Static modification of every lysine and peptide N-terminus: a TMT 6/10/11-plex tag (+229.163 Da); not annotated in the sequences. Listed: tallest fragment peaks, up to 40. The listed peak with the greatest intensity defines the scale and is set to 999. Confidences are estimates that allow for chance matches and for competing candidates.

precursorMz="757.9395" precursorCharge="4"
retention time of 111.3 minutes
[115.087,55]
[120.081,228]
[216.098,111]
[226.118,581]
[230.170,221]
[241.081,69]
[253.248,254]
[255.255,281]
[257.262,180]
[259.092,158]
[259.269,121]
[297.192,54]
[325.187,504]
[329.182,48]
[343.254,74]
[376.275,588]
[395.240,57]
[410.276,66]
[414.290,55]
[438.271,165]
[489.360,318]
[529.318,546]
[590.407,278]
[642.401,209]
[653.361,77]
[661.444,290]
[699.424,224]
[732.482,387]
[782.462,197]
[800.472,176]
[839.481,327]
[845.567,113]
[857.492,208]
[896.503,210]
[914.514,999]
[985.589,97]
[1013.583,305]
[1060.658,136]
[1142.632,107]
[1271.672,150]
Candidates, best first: {"LADIGTGGVEEFLPQVISQIAATIK": "high, 99%"}
PTMs: only the fixed ones
Elemental formula: C132[13C]8H232N30[15N]2O41
Precursor error: +0.9 ppm
Explained intensity: 88%
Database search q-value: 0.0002
Protein: Uncharacterized protein (KIW84_030195, A0A9D5AVW8)
Location: 176-200
Protein's organism: Pisum sativum
Observed mass: 3027.729 Da
Order not shown by the fragments: F12-I17, S18-Q19
Fragment ions: 120.081 immonium F, 216.098 SQ internal, 226.118 PQ internal, 230.170 tag ion, 241.081 EE-18 internal, 259.092 EE internal, 325.187 PQV internal, 329.182 ISQ internal, 343.254 b1, 376.275 y1, 414.290 b2, 438.271 LPQV internal, 489.360 y2, 529.318 b3, 590.407 y3, 642.401 b4, 653.361 PQVISQ internal, 661.444 y4, 699.424 b5, 732.482 y5, 782.462 b6-18, 800.472 b6, 839.481 b7-18, 845.567 y6, 857.492 b7, 896.503 b8-18, 914.514 b8, 985.589 a9, 1013.583 b9, 1060.658 y8, 1142.632 b10, 1271.672 b11

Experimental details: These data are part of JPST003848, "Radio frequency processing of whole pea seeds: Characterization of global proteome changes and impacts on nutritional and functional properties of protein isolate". The biological material was derived from Lathyrus oleraceus subsp. oleraceus. Conditions of this sample: material: seed protein isolate. Protease for the digest: trypsin. Acquisition was done on Q Exactive.